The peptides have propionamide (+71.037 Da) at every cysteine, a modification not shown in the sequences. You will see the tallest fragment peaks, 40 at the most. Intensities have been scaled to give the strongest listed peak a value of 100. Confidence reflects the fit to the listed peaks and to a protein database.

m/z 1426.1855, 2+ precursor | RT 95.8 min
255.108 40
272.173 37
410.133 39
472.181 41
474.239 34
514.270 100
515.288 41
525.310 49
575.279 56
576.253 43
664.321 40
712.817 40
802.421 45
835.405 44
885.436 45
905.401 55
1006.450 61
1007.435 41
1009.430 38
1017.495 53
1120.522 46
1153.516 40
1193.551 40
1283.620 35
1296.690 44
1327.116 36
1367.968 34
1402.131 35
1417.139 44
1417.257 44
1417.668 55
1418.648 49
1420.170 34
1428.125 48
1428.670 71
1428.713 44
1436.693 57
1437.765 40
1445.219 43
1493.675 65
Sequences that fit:
- TPVVQEFESVELSCIITDSQTSDPR 90%
PTMs: only the fixed ones; Chemical formula: C121H195N31O46S; Precursor mass error: -1.0 ppm; Matched intensity: 31%; Backbone bonds with an ion: 9 of 24; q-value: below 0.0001; Protein: Junctional adhesion molecule C (JAM3, Q9BX67); Residues: 40-64; Organism: Homo sapiens; Measured neutral mass: 2850.356 Da
Identified fragments: 1428.670 -> b13-NH3, 1493.675 -> y13, 1006.450 -> y9, 575.279 -> y5, 905.401 -> y8, 1417.668 -> parent-NH3²⁺, 1017.495 -> b9, 525.310 -> b5, 272.173 -> y2, 1327.116 -> y23²⁺, 474.239 -> y4

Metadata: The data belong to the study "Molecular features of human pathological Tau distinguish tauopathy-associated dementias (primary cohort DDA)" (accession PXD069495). The sample was obtained from Homo sapiens. Sample details: material: cerebral cortex; clinical group: Alzheimer disease; extract: sarkosyl-insoluble fraction. The digest was prepared with trypsin. Acquired on timsTOF Pro.